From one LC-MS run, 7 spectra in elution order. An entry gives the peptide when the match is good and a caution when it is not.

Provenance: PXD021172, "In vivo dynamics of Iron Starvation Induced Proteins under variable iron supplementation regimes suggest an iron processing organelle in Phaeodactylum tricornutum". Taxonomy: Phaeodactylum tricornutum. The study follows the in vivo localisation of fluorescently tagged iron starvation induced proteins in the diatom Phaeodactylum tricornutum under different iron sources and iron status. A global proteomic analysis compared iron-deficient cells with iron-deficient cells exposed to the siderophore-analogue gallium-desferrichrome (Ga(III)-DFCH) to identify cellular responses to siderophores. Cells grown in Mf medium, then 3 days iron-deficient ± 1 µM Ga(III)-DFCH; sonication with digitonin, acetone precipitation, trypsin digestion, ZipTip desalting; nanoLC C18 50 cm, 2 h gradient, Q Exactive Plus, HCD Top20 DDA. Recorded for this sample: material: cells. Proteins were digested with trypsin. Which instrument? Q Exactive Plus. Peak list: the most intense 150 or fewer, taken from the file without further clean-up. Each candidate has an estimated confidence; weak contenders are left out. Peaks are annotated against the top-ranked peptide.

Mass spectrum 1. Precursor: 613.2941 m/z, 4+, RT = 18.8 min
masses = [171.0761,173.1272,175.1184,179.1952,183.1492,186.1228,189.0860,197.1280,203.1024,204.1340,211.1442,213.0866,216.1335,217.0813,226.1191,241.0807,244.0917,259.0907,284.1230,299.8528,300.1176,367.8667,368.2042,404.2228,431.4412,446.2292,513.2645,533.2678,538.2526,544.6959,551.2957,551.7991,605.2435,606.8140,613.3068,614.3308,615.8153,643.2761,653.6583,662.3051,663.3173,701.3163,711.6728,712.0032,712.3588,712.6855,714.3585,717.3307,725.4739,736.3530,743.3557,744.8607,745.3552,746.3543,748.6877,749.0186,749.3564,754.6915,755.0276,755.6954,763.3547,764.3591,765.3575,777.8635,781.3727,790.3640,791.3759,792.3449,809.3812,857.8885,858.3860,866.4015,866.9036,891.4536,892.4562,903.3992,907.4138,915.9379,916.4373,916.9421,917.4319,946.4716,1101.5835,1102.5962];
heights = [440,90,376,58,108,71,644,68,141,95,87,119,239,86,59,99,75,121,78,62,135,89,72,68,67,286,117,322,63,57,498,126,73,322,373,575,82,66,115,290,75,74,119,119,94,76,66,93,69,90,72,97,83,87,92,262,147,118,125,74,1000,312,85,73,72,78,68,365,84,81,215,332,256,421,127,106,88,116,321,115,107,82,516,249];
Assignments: y6 at 763.35, b2 at 189.09, y9 at 1101.58, y9++ at 551.30, b2-H2O at 171.08, y7 at 891.45, y1 at 175.12, y14++ at 866.40, y4 at 533.27, y10-H2O++ at 606.81, y6 isotope at 764.36, y5 at 662.31, y7++ at 446.23, y14++ isotope at 866.90, y9 isotope at 1102.60, int. SK at 216.13, b3-H2O at 300.12, y7 isotope at 892.46, y9++ isotope at 551.80, y19+++ isotope at 755.03, int. EE at 259.09, y18+++ isotope at 712.00, y18+++ at 711.67, y19+++ at 754.69, y15++ at 915.94, y16+++ at 653.66, int. PL-CO at 183.15, int. EE-H2O at 241.08, y12++ at 744.86, y12-NH3++ at 736.35, y9+++ at 367.87, y15-NH3++ at 907.41, int. PL at 211.14, int. ES at 217.08, y6 2nd isotope at 765.36, y13++ at 809.38, y10++ at 615.82, y14-NH3++ at 857.89, int. NE at 244.09, y9+++ isotope at 368.20, y3 at 404.22
Sequences that fit:
  STESSKVNEEEEPLKTEEQTR	moderate
Measured neutral mass: 2449.147 Da

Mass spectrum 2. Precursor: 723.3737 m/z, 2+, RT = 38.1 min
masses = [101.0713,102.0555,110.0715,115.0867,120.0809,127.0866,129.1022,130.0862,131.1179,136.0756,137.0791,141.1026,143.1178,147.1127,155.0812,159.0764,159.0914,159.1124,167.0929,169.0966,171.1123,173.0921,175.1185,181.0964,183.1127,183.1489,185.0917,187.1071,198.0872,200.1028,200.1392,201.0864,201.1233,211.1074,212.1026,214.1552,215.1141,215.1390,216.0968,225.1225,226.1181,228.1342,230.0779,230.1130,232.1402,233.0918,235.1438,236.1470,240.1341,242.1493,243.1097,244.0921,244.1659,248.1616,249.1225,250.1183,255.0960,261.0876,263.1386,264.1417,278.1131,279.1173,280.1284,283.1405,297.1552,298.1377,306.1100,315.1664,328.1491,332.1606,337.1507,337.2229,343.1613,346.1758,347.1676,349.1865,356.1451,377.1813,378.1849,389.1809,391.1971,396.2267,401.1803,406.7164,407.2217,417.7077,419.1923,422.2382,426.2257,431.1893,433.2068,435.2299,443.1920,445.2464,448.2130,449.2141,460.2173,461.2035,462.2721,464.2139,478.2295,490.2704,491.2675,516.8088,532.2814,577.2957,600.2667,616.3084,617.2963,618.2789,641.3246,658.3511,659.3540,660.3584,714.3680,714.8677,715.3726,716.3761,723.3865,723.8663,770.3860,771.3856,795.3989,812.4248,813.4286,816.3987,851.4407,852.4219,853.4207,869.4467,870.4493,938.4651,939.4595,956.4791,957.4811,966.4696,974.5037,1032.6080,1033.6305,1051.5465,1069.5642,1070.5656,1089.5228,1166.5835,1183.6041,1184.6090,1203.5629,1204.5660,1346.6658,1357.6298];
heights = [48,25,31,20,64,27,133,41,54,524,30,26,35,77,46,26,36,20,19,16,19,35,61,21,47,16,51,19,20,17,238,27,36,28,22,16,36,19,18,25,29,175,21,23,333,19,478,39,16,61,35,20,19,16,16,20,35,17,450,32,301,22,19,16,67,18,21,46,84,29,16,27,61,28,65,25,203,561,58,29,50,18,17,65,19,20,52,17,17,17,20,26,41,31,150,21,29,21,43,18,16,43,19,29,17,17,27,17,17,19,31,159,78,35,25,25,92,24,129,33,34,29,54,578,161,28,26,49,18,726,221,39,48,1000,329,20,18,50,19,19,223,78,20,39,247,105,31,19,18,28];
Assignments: y9 at 956.48, y8 at 869.45, y7 at 812.42, b3 at 377.18, imm Y at 136.08, a2 at 235.14, b2 at 263.14, y9 isotope at 957.48, int. YN at 278.11, y11 at 1183.60, int. NL-CO at 200.14, y10 at 1069.56, y8 isotope at 870.45, int. NL at 228.13, y7 isotope at 813.43, y5 at 658.35, y3 at 448.21, y11 isotope at 1184.61, y6 at 715.37, y5 isotope at 659.35, y10 isotope at 1070.57, int. NLS-H2O at 297.16, y7++ at 406.72, y2 at 347.17, y1 at 175.12, b3 isotope at 378.18, y7-NH3 at 795.40, int. YNL at 391.20, y8-NH3 at 852.42, y9-NH3 at 939.46, int. LS-H2O at 183.11, int. GP at 155.08, int. NLS at 315.17, b4 at 490.27, a4 at 462.27, a2 isotope at 236.15, y9-H2O at 938.47, y11-NH3 at 1166.58, int. LS at 201.12, y5 2nd isotope at 660.36, b8-H2O at 770.39, b2 isotope at 264.14, y5-NH3 at 641.32, imm Y isotope at 137.08, b8-H2O isotope at 771.39, int. GP-CO at 127.09, y8-H2O at 851.44, y8++ at 435.23, a3 at 349.19, prec-H2O++ isotope at 714.87, prec-H2O++ at 714.37, y6 isotope at 716.38, int. YN isotope at 279.12, int. GPG at 212.10, y3 isotope at 449.21, int. YN-CO at 250.12, int. IT at 215.14, y7++ isotope at 407.22, y10-H2O at 1051.55, y12 at 1346.67, y8-NH3 isotope at 853.42, y3-NH3 at 431.19, y8-H2O++ at 426.23, b6-H2O at 616.31, b6-NH3 at 617.30, b5 at 577.30, int. YNLS at 478.23
Sequences that fit:
  VYNLSGPGPITD(cam)R	weak
Measured neutral mass: 1444.733 Da

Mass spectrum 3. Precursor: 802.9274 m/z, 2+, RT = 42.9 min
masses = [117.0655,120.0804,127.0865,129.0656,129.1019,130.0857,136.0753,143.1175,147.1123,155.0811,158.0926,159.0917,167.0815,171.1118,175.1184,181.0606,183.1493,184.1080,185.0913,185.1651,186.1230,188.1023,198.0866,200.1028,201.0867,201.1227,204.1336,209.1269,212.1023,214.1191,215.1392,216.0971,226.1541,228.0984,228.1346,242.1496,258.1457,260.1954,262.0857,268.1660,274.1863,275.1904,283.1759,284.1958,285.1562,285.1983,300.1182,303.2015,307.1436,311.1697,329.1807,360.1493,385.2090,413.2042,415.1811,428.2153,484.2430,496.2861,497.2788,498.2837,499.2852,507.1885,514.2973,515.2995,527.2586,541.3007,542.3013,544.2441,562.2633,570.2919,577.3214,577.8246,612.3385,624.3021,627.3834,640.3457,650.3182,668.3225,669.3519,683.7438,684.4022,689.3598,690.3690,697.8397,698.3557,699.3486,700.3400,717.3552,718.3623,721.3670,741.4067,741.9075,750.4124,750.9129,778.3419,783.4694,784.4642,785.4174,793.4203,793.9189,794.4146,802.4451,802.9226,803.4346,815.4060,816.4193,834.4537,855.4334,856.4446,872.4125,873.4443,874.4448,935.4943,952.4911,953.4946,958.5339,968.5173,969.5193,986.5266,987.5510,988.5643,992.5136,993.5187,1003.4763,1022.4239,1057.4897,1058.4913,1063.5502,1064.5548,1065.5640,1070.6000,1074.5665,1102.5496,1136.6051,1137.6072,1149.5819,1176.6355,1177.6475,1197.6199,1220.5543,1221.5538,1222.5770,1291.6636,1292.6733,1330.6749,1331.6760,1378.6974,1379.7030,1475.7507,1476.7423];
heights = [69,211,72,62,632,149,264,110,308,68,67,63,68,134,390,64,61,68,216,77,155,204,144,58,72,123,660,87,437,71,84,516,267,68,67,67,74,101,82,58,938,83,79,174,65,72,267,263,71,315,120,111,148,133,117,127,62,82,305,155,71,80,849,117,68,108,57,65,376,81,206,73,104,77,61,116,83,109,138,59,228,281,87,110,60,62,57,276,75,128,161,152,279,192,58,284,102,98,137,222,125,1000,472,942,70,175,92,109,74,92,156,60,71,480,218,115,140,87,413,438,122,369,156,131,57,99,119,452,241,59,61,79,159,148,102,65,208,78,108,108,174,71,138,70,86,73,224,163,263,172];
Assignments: y2 at 274.19, y10 at 1063.55, y1 at 175.12, y9 at 992.51, b2 at 226.15, int. PSD at 300.12, y14 at 1475.75, y10 isotope at 1064.55, y13 at 1378.70, prec-NH3++ at 793.92, imm F at 120.08, y11 at 1176.64, y14 isotope at 1476.74, y13 isotope at 1379.70, y9 isotope at 993.52, y12 at 1291.66, b7 at 669.35, prec-H2O++ at 793.42, int. PSDI at 413.20, y6 at 721.37, b4 at 428.22, prec-NH3++ isotope at 794.41, b12-H2O at 1197.62, b5 at 541.30, b6 at 612.34, y7 at 834.45, b2-NH3 at 209.13, b13 at 1330.67, y5 at 650.32, y2 isotope at 275.19, y11 isotope at 1177.65, b13 isotope at 1331.68, y8 at 935.49, y12 isotope at 1292.67, y1-NH3 at 158.09, int. IAG at 242.15, int. PSDIA at 484.24, y10 2nd isotope at 1065.56, b5 isotope at 542.30
Sequences that fit:
  KPSDIAGTLAFNDVR via the M+1 peak	very strong
Calculated monoisotopic mass: 1602.8366 Da
Matched intensity: 26%
Measured neutral mass: 1603.840 Da (M+1 peak)

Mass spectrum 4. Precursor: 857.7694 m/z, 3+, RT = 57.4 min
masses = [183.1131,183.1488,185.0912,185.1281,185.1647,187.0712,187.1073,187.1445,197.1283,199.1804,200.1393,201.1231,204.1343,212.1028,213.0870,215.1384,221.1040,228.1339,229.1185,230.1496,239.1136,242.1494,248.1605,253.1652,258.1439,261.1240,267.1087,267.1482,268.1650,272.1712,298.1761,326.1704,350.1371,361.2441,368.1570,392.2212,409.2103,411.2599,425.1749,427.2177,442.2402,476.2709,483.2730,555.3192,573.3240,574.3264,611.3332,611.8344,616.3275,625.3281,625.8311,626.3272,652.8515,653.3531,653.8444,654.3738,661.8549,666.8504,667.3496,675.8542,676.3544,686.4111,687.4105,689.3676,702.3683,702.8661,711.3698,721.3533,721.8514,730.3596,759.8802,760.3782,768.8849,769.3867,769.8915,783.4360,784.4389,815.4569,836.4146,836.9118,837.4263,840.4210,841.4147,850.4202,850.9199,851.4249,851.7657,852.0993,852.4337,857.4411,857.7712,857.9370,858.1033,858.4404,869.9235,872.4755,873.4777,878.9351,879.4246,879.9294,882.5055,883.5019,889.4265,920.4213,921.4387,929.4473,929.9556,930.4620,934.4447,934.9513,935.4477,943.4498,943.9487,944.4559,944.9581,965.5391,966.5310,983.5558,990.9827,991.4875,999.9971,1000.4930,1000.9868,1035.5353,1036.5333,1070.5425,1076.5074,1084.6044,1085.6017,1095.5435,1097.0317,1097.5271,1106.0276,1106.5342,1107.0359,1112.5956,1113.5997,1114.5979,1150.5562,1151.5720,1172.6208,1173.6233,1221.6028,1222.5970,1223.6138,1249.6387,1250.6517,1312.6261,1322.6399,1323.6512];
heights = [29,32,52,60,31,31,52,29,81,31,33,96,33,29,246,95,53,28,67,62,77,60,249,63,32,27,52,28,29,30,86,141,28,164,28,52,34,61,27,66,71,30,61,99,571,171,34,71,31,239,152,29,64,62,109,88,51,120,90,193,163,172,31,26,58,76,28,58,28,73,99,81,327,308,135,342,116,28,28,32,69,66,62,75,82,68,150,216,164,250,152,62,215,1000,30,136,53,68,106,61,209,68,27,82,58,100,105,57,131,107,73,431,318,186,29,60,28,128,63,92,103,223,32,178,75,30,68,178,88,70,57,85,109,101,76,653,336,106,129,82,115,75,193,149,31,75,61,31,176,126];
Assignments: b9 at 1112.60, y5 at 573.32, b16++ at 943.45, b6 at 783.44, b9 isotope at 1113.60, b13++ at 768.88, b16++ isotope at 943.95, b13++ isotope at 769.39, y2 at 248.16, int. PD at 213.09, b10++ at 625.33, y18-NH3++ at 1000.49, prec-H2O+++ isotope at 852.10, prec+++ isotope at 858.10, b7 at 882.51, y11 at 1221.60, b11++ at 675.85, b16++ 2nd isotope at 944.46, a9 at 1084.60, y9 at 1035.54, y12 at 1322.64, y6 at 686.41, y5 isotope at 574.33, prec-H2O+++ 2nd isotope at 852.43, y3 at 361.24, b11++ isotope at 676.35, prec+++ at 857.77, b10++ isotope at 625.83, prec-H2O+++ at 851.77, y11 isotope at 1222.60, int. LPD at 326.17, y8 at 872.48, b13++ 2nd isotope at 769.89, b16-H2O++ at 934.44, y10 at 1150.56, b8 at 983.56, y12 isotope at 1323.65, b11-H2O++ at 666.85, b6 isotope at 784.44, b19++ at 1106.03, b16-H2O++ isotope at 934.95, b9 2nd isotope at 1114.60, b17++ at 1000.00, b19++ isotope at 1106.53, b4 at 555.32, b13-H2O++ at 759.88, int. VT at 201.12, int. LT at 215.14, b17-NH3++ at 991.49, b11-H2O++ isotope at 667.35, a9 isotope at 1085.60, b19-NH3++ at 1097.53, b14++ isotope at 850.92, int. LT-H2O at 197.13, b13-H2O++ isotope at 760.38, int. HT at 239.11, b12-NH3++ at 702.87, b19++ 2nd isotope at 1107.04, b14++ at 850.42, y9 isotope at 1036.53, b10 at 1249.64, b16-H2O++ 2nd isotope at 935.45, y13++ at 730.36, b3 at 442.24, b15++ at 878.94, b7 isotope at 883.50, b14++ 2nd isotope at 851.42, int. VE at 229.12, int. PDLT at 427.22, b17-H2O++ at 990.98, b2-NH3 at 253.17, y2-H2O at 230.15, b10 isotope at 1250.65, b8-H2O++ at 483.27, b8-H2O at 965.54, y13-H2O++ at 721.35, b12-H2O++ at 702.37, b19-H2O++ at 1097.03, int. HT-H2O at 221.10, y8 isotope at 873.48, int. PD-CO at 185.09, b6++ at 392.22, int. EH at 267.11, y18-NH3++ isotope at 1000.99, int. AD at 187.07, y6 isotope at 687.41, b10-H2O++ at 616.33, y4 at 476.27, b15-H2O++ at 869.92, int. LT-CO at 187.14, int. VT-H2O at 183.11, b10++ 2nd isotope at 626.33, b16++ 3rd isotope at 944.96, y7 at 815.46, int. ADY at 350.14, int. TEH at 368.16, y13-H2O++ isotope at 721.85, b12++ at 711.37, int. HTAD at 425.17
Sequences that fit:
  LRD(cam)IVEVTEHTADYGELPDLTK	moderate
Measured neutral mass: 2570.286 Da

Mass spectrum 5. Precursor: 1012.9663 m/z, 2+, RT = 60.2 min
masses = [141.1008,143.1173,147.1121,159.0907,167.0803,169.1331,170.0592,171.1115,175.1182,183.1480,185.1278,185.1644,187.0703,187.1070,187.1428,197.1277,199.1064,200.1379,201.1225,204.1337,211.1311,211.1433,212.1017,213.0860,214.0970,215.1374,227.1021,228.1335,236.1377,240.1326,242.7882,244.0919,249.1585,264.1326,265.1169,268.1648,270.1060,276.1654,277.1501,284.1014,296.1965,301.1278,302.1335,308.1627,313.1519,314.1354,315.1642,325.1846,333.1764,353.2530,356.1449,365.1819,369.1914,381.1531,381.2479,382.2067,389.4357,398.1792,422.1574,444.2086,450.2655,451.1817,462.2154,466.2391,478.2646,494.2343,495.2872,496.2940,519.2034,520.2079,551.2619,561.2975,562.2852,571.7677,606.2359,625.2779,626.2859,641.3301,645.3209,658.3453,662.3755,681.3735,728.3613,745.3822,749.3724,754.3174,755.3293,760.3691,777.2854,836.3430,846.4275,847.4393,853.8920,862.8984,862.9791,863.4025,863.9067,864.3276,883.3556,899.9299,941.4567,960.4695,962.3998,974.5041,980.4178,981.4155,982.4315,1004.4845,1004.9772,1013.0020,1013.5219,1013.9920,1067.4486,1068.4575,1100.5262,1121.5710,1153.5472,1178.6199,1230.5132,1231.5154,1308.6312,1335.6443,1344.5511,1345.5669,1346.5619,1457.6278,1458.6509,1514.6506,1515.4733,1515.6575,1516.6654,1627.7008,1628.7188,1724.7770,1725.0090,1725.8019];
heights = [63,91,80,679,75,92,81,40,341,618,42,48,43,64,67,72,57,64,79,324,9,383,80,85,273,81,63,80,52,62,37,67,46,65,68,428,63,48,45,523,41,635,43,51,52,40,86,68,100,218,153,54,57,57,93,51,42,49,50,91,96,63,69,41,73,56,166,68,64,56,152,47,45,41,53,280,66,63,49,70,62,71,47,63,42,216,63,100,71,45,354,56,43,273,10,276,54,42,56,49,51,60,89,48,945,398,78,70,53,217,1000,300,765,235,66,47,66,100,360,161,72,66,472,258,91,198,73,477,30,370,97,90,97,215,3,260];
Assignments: y7 at 980.42, y8 at 1067.45, imm W at 159.09, b2 at 301.13, int. PL-CO at 183.15, b2-NH3 at 284.10, y12 at 1514.65, y10 at 1344.55, int. PLG at 268.16, y7 isotope at 981.42, int. PL at 211.14, y12 isotope at 1515.66, y9 at 1230.51, y4 at 625.28, y14++ isotope at 863.40, y14++ at 862.90, y8 isotope at 1068.46, y5 at 754.32, y14 at 1724.78, y11 at 1457.63, int. PLGLN at 495.29, y9 isotope at 1231.52, int. PEE at 356.14, b5-NH3 at 551.26, y2 at 333.18, y12 2nd isotope at 1516.67, int. PLGL at 381.25, int. LG-CO at 143.12, y3-H2O at 444.21, y7-H2O at 962.40, y2-H2O at 315.16, y1 at 147.11, int. NP at 212.10, int. LN at 228.13, b6 at 681.37, y3 at 462.22, int. NPL at 325.18, int. PLGLN isotope at 496.29, y4 isotope at 626.29, int. LN-CO at 200.14, int. PEEY at 519.20, int. PE at 227.10, b3-NH3 at 381.15, int. PE-CO at 199.11, b4-NH3 at 494.23, y6 at 883.36, y14++ 2nd isotope at 863.91, int. NPLG at 382.21, b8-NH3 at 941.46, b3 at 398.18, b2 isotope at 302.13, y14-H2O++ at 853.89, int. LG at 171.11
Sequences that fit:
  WNPLGLNYSPEEYEE(cam)K	weak
  WNPLGLNYSPEEYEEK(cam)	very weak
Localization is not certain.
Measured neutral mass: 2023.918 Da

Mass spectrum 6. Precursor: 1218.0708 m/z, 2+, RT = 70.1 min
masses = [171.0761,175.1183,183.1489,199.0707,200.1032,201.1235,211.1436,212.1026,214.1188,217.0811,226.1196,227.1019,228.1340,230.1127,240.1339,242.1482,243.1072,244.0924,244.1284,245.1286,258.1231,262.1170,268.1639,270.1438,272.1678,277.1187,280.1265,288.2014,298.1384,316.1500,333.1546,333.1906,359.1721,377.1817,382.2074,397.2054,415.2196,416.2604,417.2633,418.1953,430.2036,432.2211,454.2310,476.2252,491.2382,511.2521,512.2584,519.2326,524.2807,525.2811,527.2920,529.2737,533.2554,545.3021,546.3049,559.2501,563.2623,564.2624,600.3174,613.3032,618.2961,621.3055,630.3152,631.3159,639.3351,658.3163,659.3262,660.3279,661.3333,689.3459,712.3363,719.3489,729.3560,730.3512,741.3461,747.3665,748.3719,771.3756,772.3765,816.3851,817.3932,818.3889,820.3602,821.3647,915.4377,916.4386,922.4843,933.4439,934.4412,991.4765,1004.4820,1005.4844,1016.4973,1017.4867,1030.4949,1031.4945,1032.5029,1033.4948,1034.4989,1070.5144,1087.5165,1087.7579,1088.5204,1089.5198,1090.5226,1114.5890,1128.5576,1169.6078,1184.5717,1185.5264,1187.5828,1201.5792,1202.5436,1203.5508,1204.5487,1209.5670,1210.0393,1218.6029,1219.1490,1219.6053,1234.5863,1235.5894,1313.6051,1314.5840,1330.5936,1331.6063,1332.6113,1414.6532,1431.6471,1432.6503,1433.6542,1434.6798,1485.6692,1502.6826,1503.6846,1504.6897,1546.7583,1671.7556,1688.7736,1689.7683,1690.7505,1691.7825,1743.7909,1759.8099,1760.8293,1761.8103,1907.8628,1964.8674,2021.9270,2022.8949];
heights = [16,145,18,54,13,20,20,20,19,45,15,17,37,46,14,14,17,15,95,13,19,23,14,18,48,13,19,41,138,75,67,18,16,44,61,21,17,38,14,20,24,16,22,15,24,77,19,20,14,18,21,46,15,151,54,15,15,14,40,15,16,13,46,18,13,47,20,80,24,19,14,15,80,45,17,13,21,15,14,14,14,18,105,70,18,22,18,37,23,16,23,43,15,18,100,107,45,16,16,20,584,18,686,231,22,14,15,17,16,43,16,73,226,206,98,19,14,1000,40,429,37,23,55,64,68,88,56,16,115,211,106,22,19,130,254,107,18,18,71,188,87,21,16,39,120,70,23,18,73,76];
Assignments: y9 isotope at 1088.52, y9 at 1087.52, y9 2nd isotope at 1089.52, y10 at 1202.54, y10 isotope at 1203.55, y4 at 545.30, y1 at 175.12, b3-H2O at 298.14, b15 at 1502.68, y12 at 1431.65, y8 isotope at 1031.49, y6 at 820.36, y8 at 1030.49, y10 2nd isotope at 1204.55, y11 isotope at 1331.61, y5 at 660.33, b8-H2O at 729.36, b6-H2O at 511.25, b3 at 316.15, y14 at 1688.77, y6 isotope at 821.36, y11 at 1330.59, int. GGFA at 333.15, y11 2nd isotope at 1332.61, y4 isotope at 546.30, b2-H2O at 199.07, b7-H2O at 658.32, int. TQ at 230.11, b2 at 217.08, y8 2nd isotope at 1032.50, y10-NH3 at 1185.53, y2 at 288.20, y15 at 1759.81, y3 at 416.26, b9 at 933.44, y5 isotope at 661.33, int. AWAT at 430.20, int. GGF at 262.12, b9 isotope at 934.44, b10 at 1004.48, y9 3rd isotope at 1090.52, b5-H2O at 454.23, y4-H2O at 527.29, b4-H2O at 397.21, int. TQ-H2O at 212.10, int. PL at 211.14, int. VGG at 214.12, int. AW at 258.12, b6-H2O isotope at 512.26, b15-NH3 at 1485.67, b9-H2O at 915.44, int. PL-CO at 183.15, b4 at 415.22, int. WAT at 359.17, int. QN(deam) at 244.09, int. FAWA at 476.23, int. QL at 242.15, int. GPL at 268.16, y3 isotope at 417.26, b8 at 747.37
Sequences that fit:
  ESVVGGFAWATQN(deam)GPLC(cam)DEQLR	very strong
Calculated monoisotopic mass: 2434.1223 Da
Precursor mass error: +1.9 ppm
Matched intensity: 51%
Measured neutral mass: 2434.127 Da

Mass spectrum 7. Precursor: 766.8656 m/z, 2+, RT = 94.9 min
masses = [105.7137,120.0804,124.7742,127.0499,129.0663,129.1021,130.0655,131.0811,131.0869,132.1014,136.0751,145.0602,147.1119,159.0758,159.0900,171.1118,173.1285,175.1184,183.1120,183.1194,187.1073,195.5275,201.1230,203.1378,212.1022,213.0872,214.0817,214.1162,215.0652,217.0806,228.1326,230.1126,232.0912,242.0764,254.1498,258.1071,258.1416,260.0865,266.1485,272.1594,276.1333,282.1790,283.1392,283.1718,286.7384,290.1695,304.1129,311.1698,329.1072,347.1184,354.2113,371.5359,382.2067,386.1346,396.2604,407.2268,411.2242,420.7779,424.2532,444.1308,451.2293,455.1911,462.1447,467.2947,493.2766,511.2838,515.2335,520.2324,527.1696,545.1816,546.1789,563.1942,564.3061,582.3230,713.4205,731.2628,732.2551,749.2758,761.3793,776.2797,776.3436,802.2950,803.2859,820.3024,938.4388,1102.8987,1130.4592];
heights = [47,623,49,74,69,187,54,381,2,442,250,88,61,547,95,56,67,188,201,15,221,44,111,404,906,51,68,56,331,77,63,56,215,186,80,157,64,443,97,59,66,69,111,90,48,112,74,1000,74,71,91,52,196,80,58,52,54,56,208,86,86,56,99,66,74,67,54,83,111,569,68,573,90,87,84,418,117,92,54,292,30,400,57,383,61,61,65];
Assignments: int. PNV at 311.17, b5 at 563.19, b5-H2O at 545.18, b2 at 260.09, y1 at 132.10, b6-H2O at 731.26, y2 at 203.14, b7-H2O at 802.30, b7 at 820.30, a2 at 232.09, int. PNVL at 424.25, int. APNV at 382.21, b2-H2O at 242.08, y3 at 290.17, int. APN at 283.14, b4 at 462.14, imm W at 159.09, b6 at 749.28, a1 at 145.06, int. PNVLSA at 582.32, b4-H2O at 444.13, y7 at 713.42, int. SDT at 304.11, b3-H2O at 329.11, b3 at 347.12, int. PNVLS at 511.28, b10 at 1130.46, y3-H2O at 272.16
Sequences that fit:
  (cam)-DSSDTWAPNVLSAL	moderate
  D(cam)SSDTWAPNVLSAL	very weak
Localization is not certain.
Measured neutral mass: 1531.717 Da